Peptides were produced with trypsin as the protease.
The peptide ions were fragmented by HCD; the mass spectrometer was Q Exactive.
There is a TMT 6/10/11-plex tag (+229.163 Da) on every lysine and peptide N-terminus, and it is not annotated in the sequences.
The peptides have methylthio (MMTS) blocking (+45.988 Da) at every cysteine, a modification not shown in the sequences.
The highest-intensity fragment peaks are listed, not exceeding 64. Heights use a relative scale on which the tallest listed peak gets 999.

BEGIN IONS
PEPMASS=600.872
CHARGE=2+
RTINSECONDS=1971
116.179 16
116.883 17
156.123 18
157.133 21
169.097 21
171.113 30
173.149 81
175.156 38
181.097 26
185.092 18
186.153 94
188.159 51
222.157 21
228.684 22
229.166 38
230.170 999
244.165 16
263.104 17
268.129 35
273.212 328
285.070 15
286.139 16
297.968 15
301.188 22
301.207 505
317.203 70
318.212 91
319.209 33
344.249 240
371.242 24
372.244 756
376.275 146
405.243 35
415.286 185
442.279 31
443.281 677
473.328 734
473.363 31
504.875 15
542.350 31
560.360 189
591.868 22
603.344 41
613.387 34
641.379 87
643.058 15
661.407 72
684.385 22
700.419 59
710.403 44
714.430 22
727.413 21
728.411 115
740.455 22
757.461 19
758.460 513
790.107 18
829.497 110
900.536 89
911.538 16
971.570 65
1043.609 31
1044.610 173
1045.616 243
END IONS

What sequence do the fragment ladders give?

Precursor at m/z 600.872 and 2+, hence neutral mass 1199.729 Da.

y ladder, starting at 19.018 for water plus a proton, read from the C-terminus:
y1 376.275: +357.257 = K(+229.16)
y2 473.328: +97.053 = P
y3 560.360: +87.032 = S
y4 661.407: +101.047 = T
y5 758.460: +97.053 = P
y6 829.497: +71.037 = A
y7 900.536: +71.039 = A
Interval from the last y ion to the full peptide (MH+): 300.20 = A with the terminal +229.16

The b series is read from the N-terminus and starts from a proton (1.007):
b1 301.207: +300.200 = A with the terminal +229.16
b2 372.244: +71.037 = A
b3 443.281: +71.037 = A
b5 641.379: +198.098 = a mass that would fit P + T
b6 728.411: +87.032 = S
Going from the last b ion to the whole peptide (MH+ minus water): 454.32 = a mass that would fit K(+229.16) + P

The spectrum matches AAAPTSPK, whose calculated mass is 1199.728 Da.

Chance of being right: 0.99
Annotation: 376.28 y1, 473.33 y2, 560.36 y3, 661.41 y4, 758.46 y5, 829.50 y6, 900.54 y7, 301.21 b1, 372.24 b2, 443.28 b3, 641.38 b5, 728.41 b6, 542.35 y3-H2O, 740.46 y5-H2O, 710.40 b6-H2O, 273.21 a1, 344.25 a2, 415.29 a3, 613.39 a5, 700.42 a6, 591.87 p-H2O 2+, 169.10 int AP, 185.09 int SP, 268.13 int PTS-H2O, 286.14 int PTS, 230.17 intact tag